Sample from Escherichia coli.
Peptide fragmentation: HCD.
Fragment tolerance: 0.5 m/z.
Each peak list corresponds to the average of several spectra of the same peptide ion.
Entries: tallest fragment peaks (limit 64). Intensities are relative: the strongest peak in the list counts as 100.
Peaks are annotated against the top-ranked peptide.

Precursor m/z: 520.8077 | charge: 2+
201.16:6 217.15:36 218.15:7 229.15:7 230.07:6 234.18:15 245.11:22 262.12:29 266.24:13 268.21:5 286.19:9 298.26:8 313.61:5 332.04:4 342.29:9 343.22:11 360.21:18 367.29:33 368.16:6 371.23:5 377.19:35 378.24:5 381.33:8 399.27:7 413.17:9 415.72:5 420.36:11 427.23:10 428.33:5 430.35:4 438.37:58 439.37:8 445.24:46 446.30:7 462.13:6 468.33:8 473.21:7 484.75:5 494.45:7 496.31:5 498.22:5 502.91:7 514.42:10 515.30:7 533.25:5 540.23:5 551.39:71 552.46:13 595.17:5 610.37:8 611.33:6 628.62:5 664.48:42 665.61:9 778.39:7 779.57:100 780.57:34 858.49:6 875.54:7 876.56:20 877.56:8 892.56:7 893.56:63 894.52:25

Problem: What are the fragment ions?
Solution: y_2 266.24, y_3 367.29, y_4 438.37, y_5 551.39, y_6 664.48, y_7 779.57, y_8 893.56, b_2 262.12, b_3 377.19, y_4-H2O 420.36, y_8-H2O 875.54, b_2-NH3 245.11, b_3-NH3 360.21, b_4-NH3 473.21, a_2 234.18, b_8-H2O or y_8-NH3 876.56, y_3 iso1 368.16, b_3 iso1 378.24, y_4 iso1 439.37, y_5 iso1 552.46, y_6 iso1 665.61, y_7 iso1 780.57

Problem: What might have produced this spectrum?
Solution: FNDLLATL[Label:13C(6)]K [99%]

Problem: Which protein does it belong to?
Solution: Aromatic-amino-acid aminotransferase (tyrB, P04693), residues 160 to 168.

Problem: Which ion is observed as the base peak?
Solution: The peak at m/z 779.57 is the ion y_7, which here means the last 7 residues (DLLATLK), charge 1+.

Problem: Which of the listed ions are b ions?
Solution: b2 and b3.

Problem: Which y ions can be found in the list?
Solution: y2, y3, y4, y5, y6, y7 and y8.